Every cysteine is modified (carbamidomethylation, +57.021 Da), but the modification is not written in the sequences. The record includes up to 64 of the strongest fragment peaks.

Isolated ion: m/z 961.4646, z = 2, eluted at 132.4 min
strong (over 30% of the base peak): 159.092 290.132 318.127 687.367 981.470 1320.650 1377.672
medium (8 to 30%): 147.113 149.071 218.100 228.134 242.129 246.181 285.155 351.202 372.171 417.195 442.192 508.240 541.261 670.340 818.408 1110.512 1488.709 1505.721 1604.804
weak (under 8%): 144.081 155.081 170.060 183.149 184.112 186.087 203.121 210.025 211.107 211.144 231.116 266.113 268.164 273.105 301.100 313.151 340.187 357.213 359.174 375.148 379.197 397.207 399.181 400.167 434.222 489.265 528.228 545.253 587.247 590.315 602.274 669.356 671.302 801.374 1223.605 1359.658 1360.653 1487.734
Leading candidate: WMVQGPLEYMPTNEVK [0.99]
PTMs: none
Calculated monoisotopic mass: 1920.9114 Da
Matched intensity: 81%
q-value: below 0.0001
Protein match: Major vault protein (LtaPh_0500700, A0A640KE01)
Measured neutral mass: 1920.915 Da
Stretches of unproven order: W1-M2, N13-E14
Assignments: 147.113 y1; 246.181 y2; 489.265 y4; 590.315 y5; 687.367 y6; 818.408 y7; 981.470 y8; 1110.512 y9; 1223.605 y10; 1320.650 y11; 1377.672 y12; 1505.721 y13; 1604.804 y14; 318.127 b2; 417.195 b3; 545.253 b4; 602.274 b5; 357.213 y3-H2O; 669.356 y6-H2O; 670.340 y6-NH3; 801.374 y7-NH3; 1359.658 y12-H2O; 1360.653 y12-NH3; 1488.709 y13-NH3; 399.181 b3-H2O; 528.228 b4-NH3; 290.132 a2; 155.081 GP internal; 183.149 PL-CO internal; 186.087 QG internal; 203.121 MV-CO internal; 211.144 PL internal; 228.134 VQ internal; 231.116 MV internal; 268.164 GPL internal; 285.155 VQG internal; 313.151 PTN internal; 340.187 PLE internal; 359.174 MVQ internal; 397.207 GPLE internal; 442.192 PTNE internal; 541.261 PTNEV internal; 159.092 imm(W)

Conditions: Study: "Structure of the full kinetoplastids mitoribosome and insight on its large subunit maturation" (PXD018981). The study covers Leishmania tarentolae and Trypanosoma cruzi cruzi. Digestion protease: trypsin. MS2 spectra: HCD, acquired on Q Exactive.